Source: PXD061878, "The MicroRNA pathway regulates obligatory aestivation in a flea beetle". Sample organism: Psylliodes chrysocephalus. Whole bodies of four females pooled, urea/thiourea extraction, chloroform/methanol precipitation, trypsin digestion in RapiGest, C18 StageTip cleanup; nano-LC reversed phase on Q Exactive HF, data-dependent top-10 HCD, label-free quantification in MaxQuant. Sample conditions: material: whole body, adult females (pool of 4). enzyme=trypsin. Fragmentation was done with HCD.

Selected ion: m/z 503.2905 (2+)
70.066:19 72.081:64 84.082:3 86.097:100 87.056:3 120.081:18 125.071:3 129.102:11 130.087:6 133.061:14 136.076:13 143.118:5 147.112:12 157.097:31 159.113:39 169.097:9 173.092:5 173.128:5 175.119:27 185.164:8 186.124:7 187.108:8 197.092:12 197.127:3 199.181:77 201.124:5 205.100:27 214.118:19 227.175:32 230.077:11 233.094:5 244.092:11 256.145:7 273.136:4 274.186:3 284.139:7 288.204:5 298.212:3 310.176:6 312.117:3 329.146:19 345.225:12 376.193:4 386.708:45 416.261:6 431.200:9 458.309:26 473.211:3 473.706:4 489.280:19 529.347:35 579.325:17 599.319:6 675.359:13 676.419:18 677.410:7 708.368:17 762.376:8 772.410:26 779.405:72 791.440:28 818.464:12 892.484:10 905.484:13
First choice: LLAEYLQR (prob. 0.99)
Monoisotopic mass: 1004.5655 Da | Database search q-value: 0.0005 | From protein: Glycylpeptide N-tetradecanoyltransferase (PSYICH_LOCUS3245, A0A9P0CL48) | Position in protein: 338-345 | Species: Psylliodes chrysocephalus | Precursor neutral mass: 1004.566 Da | Residues whose order the peaks leave open: L6-Q7
Peak annotations: imm L/I = 86.097, imm Y = 136.076, y1 = 175.119, a2 = 199.181, b2 = 227.175, b3 = 298.212, y3 = 416.261, y4 = 579.325, y5 = 708.368, y6-NH3 = 762.376, y6 = 779.405, y7 = 892.484